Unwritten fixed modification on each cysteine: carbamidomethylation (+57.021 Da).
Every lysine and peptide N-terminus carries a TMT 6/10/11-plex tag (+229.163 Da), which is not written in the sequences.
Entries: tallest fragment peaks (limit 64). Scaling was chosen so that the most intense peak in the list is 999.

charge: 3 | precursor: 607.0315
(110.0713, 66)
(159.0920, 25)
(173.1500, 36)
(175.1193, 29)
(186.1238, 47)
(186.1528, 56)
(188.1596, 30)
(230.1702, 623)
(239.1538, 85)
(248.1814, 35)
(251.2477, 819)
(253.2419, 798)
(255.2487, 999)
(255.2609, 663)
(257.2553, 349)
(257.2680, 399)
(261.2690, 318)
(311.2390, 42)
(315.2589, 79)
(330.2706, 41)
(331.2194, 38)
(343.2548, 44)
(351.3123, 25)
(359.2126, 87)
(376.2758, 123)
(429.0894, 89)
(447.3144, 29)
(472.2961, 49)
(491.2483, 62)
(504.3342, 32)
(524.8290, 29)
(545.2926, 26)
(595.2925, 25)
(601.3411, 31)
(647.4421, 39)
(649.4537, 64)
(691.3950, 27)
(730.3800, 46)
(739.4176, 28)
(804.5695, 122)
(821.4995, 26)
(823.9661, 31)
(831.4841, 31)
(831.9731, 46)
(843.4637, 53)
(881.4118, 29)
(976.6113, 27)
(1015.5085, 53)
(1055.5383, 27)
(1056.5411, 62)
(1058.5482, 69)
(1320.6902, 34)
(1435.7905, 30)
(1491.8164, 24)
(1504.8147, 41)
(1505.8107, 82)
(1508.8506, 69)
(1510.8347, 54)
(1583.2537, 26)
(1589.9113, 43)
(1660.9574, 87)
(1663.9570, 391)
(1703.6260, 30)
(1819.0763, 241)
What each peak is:
| m/z | ion |
|---|---|
| 376.28 | y1 +K |
| 447.31 | y2 +A |
| 804.57 | y3 +K |
| 976.61 | y5 +GD |
| 343.25 | b1 +I |
| 472.30 | b2 +E |
| 601.34 | b3 +E |
| 730.38 | b4 +E |
| 843.46 | b5 +L |
| 1015.51 | b7 +GD |
| 315.26 | a1 |
| 1819.08 | prec |
| 230.17 | intact tag |
Top hit: IEEELGDKAK
Probability correct: 90%
Not ruled out: nothing close
Elemental formula: C72[13C]12H142N15[15N]3O25; Calculated monoisotopic mass: 1818.0707 Da; Precursor mass error: +1.1 ppm; Share of listed intensity explained: 19%

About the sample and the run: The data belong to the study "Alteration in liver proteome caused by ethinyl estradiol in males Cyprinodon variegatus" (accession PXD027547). The specimen is from Cyprinodon variegatus. The digest was prepared with trypsin. Mass spectrometer: LTQ Orbitrap Elite.